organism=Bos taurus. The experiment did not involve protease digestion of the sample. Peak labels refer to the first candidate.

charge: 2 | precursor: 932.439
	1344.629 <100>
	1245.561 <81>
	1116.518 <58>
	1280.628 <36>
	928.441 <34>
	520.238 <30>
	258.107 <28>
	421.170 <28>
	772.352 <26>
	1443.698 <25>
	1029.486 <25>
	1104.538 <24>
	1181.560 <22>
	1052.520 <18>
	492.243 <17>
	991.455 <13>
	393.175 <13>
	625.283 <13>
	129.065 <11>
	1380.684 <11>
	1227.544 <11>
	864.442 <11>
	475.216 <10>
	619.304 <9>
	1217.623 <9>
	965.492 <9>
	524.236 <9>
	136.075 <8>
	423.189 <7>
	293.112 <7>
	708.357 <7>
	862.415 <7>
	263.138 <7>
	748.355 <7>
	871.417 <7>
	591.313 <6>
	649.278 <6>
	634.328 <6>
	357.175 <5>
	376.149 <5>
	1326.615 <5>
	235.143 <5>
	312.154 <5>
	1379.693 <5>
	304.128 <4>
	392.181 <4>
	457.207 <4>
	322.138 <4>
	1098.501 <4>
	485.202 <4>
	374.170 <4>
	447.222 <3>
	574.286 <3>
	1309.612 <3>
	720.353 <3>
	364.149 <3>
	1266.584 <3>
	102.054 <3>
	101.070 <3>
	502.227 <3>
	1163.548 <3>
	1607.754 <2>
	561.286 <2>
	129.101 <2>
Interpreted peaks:
423.189	y(3) +M[Oxidation]EK
524.236	y(4) +T
625.283	y(5) +T
772.352	y(6) +F
871.417	y(7) +V
928.441	y(8) +G
1029.486	y(9) +T
1116.518	y(10) +S
1245.561	y(11) +E
1344.629	y(12) +V
1443.698	y(13) +V
129.065	b(2) +GA
258.107	b(3) +E
421.170	b(4) +Y
520.238	b(5) +V
619.304	b(6) +V
748.355	b(7) +E
129.101	y(1)-H2O
561.286	y(5)-CH4SO
708.357	y(6)-CH4SO
864.442	y(8)-CH4SO
965.492	y(9)-CH4SO
1052.520	y(10)-CH4SO
1098.501	y(10)-H2O
1181.560	y(11)-CH4SO
1227.544	y(11)-H2O
1280.628	y(12)-CH4SO
1326.615	y(12)-H2O
1379.693	y(13)-CH4SO
502.227	b(5)-H2O
101.070	a(2)
393.175	a(4)
492.243	a(5)
591.313	a(6)
720.353	a(7)
235.143	internal YV-CO
263.138	internal YV
293.112	internal EY
364.149	internal AEY
374.170	internal EYV-H2O
392.181	internal EYV
102.054	immonium E
136.075	immonium Y
Peptide call: GAEYVVESTGVFTTM[Oxidation]EK
Reliability: 99%
Mods: oxidation on M15
Elemental formula: C81H126N18O30S
Theoretical neutral mass: 1862.8608 Da
Explained intensity: 84%
Backbone bonds with an ion: 13 of 16
Measured neutral mass: 1862.863 Da
Order taken from the database: G1-A2, M15-K17